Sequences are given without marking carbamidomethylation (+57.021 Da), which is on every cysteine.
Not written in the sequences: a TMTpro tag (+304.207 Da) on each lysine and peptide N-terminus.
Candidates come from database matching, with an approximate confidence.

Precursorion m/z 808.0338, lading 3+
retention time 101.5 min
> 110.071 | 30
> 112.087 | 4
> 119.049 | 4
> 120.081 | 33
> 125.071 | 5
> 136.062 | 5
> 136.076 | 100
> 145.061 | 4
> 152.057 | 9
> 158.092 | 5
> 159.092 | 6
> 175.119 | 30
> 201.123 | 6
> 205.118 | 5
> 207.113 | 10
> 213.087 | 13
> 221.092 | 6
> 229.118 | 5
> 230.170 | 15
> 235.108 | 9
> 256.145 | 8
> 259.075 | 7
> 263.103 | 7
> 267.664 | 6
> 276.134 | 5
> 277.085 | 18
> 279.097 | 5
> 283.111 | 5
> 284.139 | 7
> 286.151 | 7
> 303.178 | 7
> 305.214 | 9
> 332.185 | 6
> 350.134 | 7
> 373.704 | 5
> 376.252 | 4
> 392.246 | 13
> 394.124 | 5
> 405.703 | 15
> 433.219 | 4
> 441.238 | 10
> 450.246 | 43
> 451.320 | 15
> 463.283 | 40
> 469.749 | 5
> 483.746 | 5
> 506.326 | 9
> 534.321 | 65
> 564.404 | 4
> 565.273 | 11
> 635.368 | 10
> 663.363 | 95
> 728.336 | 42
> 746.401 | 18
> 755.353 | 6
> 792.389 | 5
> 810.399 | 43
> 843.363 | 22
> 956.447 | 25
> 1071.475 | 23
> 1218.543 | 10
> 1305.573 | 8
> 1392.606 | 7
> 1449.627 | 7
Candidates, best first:
1) SAAEM[+15.9949]YGSSFDLDYDFQR: very strong, 99%
Modifications: oxidation on M5
Elemental formula: C100[13C]7H153N23[15N]2O37S
Error: +1.7 ppm
Cleavages seen: 17 of 17
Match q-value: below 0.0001
Protein: Isoform C1 of Heterogeneous nuclear ribonucleoproteins C1/C2 (HNRNPC, P07910-2)
Taxon: Homo sapiens
Measured neutral mass: 2421.080 Da
Fragment matches: 175.12: y1, 303.18: y2, 450.25: y3, 565.27: y4, 728.34: y5, 843.36: y6, 956.45: y7, 1071.48: y8, 1218.54: y9, 1305.57: y10, 1392.61: y11, 1449.63: y12, 392.25: b1, 463.28: b2, 534.32: b3, 663.36: b4, 810.40: b5, 158.09: y1-NH3, 286.15: y2-NH3, 433.22: y3-NH3, 746.40: b5-CH4SO, 792.39: b5-H2O, 506.33: a3, 635.37: a4, 145.06: int GS, 201.12: int DL-CO, 207.11: int SF-CO, 221.09: int YG, 229.12: int DL, 235.11: int SF, 259.08: int EM[+15.9949]-H2O, 263.10: int FD, 276.13: int FQ, 277.09: int EM[+15.9949], 279.10: int DY, 350.13: int SFD, 394.12: int DYD, 112.09: imm. R-NH3, 120.08: imm. F, 136.08: imm. Y, 305.21: intact tag

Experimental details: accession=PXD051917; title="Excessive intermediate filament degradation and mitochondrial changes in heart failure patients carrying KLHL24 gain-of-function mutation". Organism(s): Homo sapiens. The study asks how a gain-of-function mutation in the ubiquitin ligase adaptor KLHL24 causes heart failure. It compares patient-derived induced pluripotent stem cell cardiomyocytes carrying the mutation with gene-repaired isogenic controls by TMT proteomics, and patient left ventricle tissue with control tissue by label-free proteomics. Digest: trypsin. Spectra were recorded on Orbitrap Exploris 480 using HCD fragmentation.